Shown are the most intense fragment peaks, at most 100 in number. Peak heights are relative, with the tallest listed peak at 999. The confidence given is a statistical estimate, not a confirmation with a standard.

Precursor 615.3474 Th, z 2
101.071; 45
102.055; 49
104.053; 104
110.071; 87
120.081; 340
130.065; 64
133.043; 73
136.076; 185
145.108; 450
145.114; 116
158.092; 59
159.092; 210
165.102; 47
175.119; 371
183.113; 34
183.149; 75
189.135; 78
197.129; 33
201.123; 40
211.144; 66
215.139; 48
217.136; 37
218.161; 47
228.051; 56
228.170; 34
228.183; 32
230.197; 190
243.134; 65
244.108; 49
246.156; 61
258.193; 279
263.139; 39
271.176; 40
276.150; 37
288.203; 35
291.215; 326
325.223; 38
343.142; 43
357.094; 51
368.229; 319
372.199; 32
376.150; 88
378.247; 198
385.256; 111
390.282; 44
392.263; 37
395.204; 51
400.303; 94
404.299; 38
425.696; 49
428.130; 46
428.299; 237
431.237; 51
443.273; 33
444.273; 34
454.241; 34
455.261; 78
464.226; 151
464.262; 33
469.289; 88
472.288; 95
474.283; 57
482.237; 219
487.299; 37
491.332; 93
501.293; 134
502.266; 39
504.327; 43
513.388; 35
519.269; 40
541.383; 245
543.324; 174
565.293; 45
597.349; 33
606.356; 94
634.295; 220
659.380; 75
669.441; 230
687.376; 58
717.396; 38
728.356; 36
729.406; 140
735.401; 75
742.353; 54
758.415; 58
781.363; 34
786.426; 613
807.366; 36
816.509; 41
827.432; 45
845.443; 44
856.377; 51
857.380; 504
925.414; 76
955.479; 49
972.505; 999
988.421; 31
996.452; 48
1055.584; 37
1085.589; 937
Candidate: [iTRAQ4plex]-LWGWASPLR 99%
Mods: an iTRAQ 4-plex tag on the N-terminus
Formula: C57[13C]3H88N15[15N]O12
Error: -2.9 ppm
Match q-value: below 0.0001
Source protein: Activating signal cointegrator 1 complex subunit 3 (Ascc3, E9PZJ8)
Location: 1121-1129
Taxon: Mus musculus
Order not fixed by the main ion series: none
Labelled peaks: y8 at 972.505; y7 at 786.426; tag ion at 145.108; y1 at 175.119; y3-NH3 at 368.229; b1 at 258.193; Imm-W at 159.092; a1 at 230.197; y5 at 543.324; y6 at 729.406; b3 at 501.293; y3 at 385.256; y4 at 472.288; y4-NH3 at 455.261; a4 at 659.380; y1-NH3 at 158.092; b4 at 687.376; b5 at 758.415; y8-NH3 at 955.479; b6-H2O at 827.432; b6 at 845.443; y2-NH3 at 271.176; b8 at 1055.584; y2 at 288.203; b2 at 444.273

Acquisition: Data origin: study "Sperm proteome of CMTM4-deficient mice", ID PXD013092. The origin of the sample is Mus musculus. Recorded for this sample: material: sperm; itraq mix: Cmtm4 knockout and wild type. Protease used: trypsin. Source instrument: Q Exactive.